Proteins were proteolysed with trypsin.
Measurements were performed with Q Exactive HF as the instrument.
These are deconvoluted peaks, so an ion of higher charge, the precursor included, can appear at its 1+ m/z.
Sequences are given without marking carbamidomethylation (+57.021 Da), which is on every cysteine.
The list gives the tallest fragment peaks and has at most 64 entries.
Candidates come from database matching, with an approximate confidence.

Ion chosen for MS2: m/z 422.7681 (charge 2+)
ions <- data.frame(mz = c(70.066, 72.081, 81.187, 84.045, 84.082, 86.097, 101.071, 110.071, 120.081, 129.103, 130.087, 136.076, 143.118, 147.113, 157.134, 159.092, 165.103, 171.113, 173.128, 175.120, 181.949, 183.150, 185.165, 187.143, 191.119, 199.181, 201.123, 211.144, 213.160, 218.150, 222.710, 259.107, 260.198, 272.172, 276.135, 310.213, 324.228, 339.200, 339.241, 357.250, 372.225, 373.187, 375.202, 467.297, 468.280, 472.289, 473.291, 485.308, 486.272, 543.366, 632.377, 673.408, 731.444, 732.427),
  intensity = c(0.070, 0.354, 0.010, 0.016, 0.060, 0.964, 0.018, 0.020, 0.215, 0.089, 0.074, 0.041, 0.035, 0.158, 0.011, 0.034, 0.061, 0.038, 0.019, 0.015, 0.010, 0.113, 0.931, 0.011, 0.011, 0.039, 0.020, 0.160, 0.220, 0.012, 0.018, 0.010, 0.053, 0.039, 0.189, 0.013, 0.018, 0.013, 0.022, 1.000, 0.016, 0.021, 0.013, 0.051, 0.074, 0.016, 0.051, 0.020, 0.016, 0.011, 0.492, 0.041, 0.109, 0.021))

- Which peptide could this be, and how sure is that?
  * LVFQPLK: 99%

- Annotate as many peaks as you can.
  70.066 = Imm-P | 72.081 = Imm-V | 84.045 = Imm-Q-NH3 | 84.082 = Imm-K-NH3 | 86.097 = Imm-L/I | 101.071 = Imm-Q | 120.081 = Imm-F | 129.103 = y1-H2O | 130.087 = y1-NH3 | 147.113 = y1 | 183.150 = internal-PL-CO | 185.165 = a2 | 211.144 = internal-PL | 213.160 = b2 | 260.198 = y2 | 276.135 = internal-FQ | 339.200 = internal-QPL | 339.241 = y3-H2O | 357.250 = y3 | 373.187 = internal-FQP | 375.202 = internal-VFQ | 467.297 = y4-H2O | 468.280 = y4-NH3 | 485.308 = y4 | 486.272 = internal-FQPL | 632.377 = y5 | 731.444 = y6

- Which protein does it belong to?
  Uncharacterized protein (SMACR_04508, A0A8S8ZUT6), residues 266 to 272.

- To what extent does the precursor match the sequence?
  Against the calculated m/z of 422.7682, the error is -0.2 ppm.